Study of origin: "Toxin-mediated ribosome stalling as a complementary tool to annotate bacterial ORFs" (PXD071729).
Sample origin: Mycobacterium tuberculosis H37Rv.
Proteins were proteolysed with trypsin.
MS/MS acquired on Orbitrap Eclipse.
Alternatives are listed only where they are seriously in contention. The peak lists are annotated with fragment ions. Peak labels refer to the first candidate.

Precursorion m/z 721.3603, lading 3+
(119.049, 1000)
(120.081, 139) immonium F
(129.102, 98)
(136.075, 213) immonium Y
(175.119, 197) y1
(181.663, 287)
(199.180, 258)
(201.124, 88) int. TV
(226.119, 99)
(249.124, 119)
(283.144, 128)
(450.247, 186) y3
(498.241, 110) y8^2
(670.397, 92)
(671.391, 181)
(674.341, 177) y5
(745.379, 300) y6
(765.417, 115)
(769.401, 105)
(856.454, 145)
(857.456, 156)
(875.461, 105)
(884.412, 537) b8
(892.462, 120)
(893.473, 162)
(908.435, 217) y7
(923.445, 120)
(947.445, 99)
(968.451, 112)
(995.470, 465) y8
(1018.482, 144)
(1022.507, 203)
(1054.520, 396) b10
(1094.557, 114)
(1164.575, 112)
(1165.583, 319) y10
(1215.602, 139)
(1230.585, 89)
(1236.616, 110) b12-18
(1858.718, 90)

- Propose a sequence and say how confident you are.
  RPAEDTVDIGISYASHQFR (99%)

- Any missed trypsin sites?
  Missed cleavages: none.